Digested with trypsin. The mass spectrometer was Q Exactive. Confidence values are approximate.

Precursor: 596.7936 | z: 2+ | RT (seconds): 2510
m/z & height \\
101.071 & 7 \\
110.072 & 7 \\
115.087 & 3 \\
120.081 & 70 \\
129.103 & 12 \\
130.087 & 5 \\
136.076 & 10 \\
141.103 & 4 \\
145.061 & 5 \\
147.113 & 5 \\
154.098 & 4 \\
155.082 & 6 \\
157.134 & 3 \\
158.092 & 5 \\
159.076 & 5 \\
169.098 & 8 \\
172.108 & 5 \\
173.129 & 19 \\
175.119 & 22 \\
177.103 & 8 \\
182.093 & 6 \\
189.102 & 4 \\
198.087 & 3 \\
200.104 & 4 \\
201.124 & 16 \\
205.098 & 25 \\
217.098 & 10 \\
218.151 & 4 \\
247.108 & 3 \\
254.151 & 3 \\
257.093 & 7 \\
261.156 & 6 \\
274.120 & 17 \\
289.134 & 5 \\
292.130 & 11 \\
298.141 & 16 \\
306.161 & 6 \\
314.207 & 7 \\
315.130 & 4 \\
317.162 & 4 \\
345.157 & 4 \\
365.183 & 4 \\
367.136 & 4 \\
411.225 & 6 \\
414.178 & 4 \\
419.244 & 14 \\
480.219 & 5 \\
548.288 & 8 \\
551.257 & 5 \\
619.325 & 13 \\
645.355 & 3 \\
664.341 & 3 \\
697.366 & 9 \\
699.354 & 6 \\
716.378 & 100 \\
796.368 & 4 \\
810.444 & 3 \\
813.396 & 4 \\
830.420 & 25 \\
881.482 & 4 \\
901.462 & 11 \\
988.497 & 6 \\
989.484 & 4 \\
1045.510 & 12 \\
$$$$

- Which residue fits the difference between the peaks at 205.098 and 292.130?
  The match is serine (S): gap 87.032, residue mass 87.032.

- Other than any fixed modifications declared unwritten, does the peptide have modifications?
  The answer is no.

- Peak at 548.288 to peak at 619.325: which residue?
  The step is 71.037; alanine (A) has residue mass 71.037 and matches it.

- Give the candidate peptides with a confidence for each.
  FGSANPAEIMR
Probability: 0.99

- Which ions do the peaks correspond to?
  y6 716.378, F immonium 120.081, b2 205.098, y7 830.420, y1 175.119, b3-18 274.120, int. PAE 298.141, y3 419.244, y5 619.325, y10 1045.510, y8 901.462, b3 292.130, y4 548.288, int. PA 169.098, a2 177.103, int. PAEI 411.225, y6-17 699.354, y2 306.161, y9 988.497, y2-17 289.134, int. GS 145.061, int. SA 159.076, y1-17 158.092, int. PA-28 141.103, y7-17 813.396, b4-18 345.157

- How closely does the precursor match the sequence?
  A theoretical m/z of 596.7926 puts the error at +1.7 ppm.